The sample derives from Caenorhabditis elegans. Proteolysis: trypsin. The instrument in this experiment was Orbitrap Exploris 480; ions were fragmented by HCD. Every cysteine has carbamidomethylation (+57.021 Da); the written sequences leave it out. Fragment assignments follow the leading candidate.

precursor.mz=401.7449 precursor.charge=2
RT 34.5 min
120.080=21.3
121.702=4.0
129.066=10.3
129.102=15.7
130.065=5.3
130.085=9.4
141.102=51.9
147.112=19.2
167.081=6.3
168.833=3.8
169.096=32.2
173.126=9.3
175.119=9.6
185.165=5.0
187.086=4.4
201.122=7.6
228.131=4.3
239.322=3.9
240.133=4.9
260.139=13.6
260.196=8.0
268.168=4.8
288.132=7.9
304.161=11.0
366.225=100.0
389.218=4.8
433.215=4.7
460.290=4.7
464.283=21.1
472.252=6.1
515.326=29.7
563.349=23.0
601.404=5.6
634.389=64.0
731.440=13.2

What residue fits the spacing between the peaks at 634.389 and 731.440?
Delta = 97.051; match: proline (P) (residue mass 97.053).

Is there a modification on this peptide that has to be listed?
No, none to report.

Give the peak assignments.
y1 +K = 147.112; y2 +L = 260.196; y4 +GF = 464.283; y5 +V = 563.349; y6 +A = 634.389; y7 +P = 731.440; y7^2 = 366.225; b2 +AP = 169.096; b3 +A = 240.133; y1-H2O = 129.102; y1-NH3 = 130.085; a2 = 141.102; int AVG = 228.131; int VGF = 304.161; int PAVGF = 472.252; immonium F = 120.080

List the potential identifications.
APAVGFLK
Estimated confidence: 0.99